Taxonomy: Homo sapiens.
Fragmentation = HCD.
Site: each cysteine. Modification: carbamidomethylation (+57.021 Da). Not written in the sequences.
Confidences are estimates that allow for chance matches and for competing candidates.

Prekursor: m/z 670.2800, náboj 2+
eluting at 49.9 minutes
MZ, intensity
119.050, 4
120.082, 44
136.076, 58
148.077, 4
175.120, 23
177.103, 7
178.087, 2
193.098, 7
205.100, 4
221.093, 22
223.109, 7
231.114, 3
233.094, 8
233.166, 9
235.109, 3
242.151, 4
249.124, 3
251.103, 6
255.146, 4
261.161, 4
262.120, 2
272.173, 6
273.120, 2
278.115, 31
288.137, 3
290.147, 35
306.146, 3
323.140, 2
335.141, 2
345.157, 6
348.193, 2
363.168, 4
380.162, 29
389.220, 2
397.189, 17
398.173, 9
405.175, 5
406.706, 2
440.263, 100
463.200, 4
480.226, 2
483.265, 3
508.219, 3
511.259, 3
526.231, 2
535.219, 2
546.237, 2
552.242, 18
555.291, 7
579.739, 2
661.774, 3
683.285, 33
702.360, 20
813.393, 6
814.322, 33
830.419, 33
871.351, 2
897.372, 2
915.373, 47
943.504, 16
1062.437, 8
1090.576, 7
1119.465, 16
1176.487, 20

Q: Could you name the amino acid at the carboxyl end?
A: It is arginine (R).

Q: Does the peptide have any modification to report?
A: No, there is none to report.

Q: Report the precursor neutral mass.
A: 1338.545 Da = 2 × (m/z − 1.00728).

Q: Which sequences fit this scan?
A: YGGFTMMFDDR
Posterior probability: 0.99

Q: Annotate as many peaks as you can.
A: 136.076 imm. Y | 915.373 y7 | 120.082 imm. F | 290.147 y2 | 814.322 y6 | 683.285 y5 | 278.115 b3 | 175.120 y1 | 221.093 b2 | 1176.487 y10 | 552.242 y4 | 1119.465 y9 | 1062.437 y8 | 193.098 a2 | 405.175 y3 | 363.168 int. GGFT | 508.219 b5-18 | 306.146 int. GFT | 288.137 int. GFT-18 | 231.114 int. FT-18 | 249.124 int. FT | 262.120 int. GGF | 535.219 y4-17 | 579.739 y10-18^2 | 273.120 y2-17 | 897.372 y7-18 | 526.231 b5

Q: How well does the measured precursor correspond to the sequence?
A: Taking 670.2759 as the calculated m/z, the error equals +6.1 ppm.

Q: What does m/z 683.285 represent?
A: m/z 683.285 represents y5, namely the last 5 residues (MFDDR), charge 1+.

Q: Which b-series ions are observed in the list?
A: b2, b3 and b5.